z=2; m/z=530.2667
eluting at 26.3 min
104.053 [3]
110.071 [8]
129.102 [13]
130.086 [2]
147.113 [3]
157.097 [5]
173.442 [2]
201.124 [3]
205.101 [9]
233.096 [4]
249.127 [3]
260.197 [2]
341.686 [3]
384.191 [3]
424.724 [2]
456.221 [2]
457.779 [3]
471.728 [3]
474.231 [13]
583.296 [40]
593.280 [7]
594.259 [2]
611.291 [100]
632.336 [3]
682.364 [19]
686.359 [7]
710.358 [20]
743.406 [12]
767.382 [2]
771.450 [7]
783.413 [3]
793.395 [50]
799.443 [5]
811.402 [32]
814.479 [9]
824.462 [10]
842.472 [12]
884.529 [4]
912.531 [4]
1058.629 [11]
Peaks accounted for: 104.053 [imm M], 110.071 [imm H], 201.124 [int VT], 205.101 [int TM-CO], 233.096 [int TM], 249.127 [y2], 456.221 [b4-H2O], 471.728 [b8 2+], 474.231 [b4], 583.296 [a5], 593.280 [b5-H2O], 594.259 [b5-NH3], 611.291 [b5], 682.364 [a6], 710.358 [b6], 783.413 [a7], 793.395 [b7-H2O], 811.402 [b7]
Candidates, best first: {"RETSHVTMV": "99%"}
Elemental formula: C43H74N14O15S; Precursor mass error: +0.9 ppm; Explained intensity: 72%; Cleavages seen: 5 of 8; Protein: E3 ubiquitin-protein transferase MAEA (MAEA, Q7L5Y9); Residues: 42-50; Order not fixed by the main ion series: R1-S4

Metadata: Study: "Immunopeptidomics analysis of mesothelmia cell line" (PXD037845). Derived from Homo sapiens. Cryomilled cells lysed in IGEPAL buffer; HLA-I complexes captured with W6/32 antibody, eluted with 10% acetic acid, RP-HPLC fractionated into 48 fractions concatenated to 10; nanoLC C18 Orbitrap Fusion DDA, HCD, no enzyme. The peptides went into the measurement without being digested by a protease. The spectra were recorded on Orbitrap Fusion.